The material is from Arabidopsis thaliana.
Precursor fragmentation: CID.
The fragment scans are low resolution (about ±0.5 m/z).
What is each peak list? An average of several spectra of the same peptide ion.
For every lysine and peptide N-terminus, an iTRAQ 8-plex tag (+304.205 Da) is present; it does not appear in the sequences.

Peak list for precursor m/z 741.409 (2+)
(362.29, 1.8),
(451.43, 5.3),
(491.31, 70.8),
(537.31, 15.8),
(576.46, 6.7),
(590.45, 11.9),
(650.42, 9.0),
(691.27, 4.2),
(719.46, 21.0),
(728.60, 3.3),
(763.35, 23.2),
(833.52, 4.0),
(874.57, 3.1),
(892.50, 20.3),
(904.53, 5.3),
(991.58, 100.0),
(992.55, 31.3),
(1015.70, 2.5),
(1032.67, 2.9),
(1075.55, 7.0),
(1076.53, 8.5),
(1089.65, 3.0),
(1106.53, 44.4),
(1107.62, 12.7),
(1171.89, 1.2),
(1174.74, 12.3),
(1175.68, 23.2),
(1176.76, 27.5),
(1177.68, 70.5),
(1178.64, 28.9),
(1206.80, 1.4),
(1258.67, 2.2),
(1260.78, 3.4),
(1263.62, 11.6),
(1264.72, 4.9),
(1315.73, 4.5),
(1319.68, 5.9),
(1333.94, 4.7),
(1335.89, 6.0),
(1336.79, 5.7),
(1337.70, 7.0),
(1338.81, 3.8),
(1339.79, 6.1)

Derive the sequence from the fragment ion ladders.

Precursor record: m/z 741.409 | charge 2+ | neutral mass 1480.803 Da.

In the y series, reading runs from the C-terminus and begins at water plus a proton (19.018):
y? 537.31: +518.29 = an unresolved gap
y? 650.42: +113.11 = L/I
y? 763.35: +112.93 = L/I
y? 892.50: +129.15 = E
y? 991.58: +99.08 = V
y? 1106.53: +114.95 = D
MH+ exceeds the last y ion by 375.28, corresponding to A with the terminal +304.21

b series read N-terminus first; origin at a proton (1.007):
b? 491.31: +490.30 = a gap that fits W, or A + D, or E + G, or S + V, after taking off the terminal +304.21 (order open)
b? 590.45: +99.14 = V
b? 719.46: +129.01 = E
b? 1032.67: +313.21 = an unresolved gap
b? 1206.80: +174.13 = a gap that fits A + C, or S + S (order open)
Remainder from the last b ion to MH+ minus water: 257.00 = a gap that fits A + W, or E + Q, or R + T (order open)

Between the cleavages of b 1032.67 and y 537.31, by the precursor mass: 87.16 = S

Together the steps give ADVELLS[gap 174.13][gap 257.00], with each open stretch written as its mass. Leu and Ile weigh the same, so both are written L.

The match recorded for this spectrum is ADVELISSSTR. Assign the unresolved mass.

SS weighs 174.064, for the gap of 174.13.
TR weighs 257.149, for the gap of 257.00.
The peptide's calculated mass is 1480.804 Da.

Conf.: 99%
Annotated peaks: b2 (491.31); y5 (537.31); b3 (590.45); y6 (650.42); b4 (719.46); y7 (763.35); y8-H2O (874.57); y8 (892.50); y9 (991.58); y9 isotope (992.55); b7 (1032.67); y10-NH3 (1089.65); y10 (1106.53); y10 isotope (1107.62); b9 (1206.80)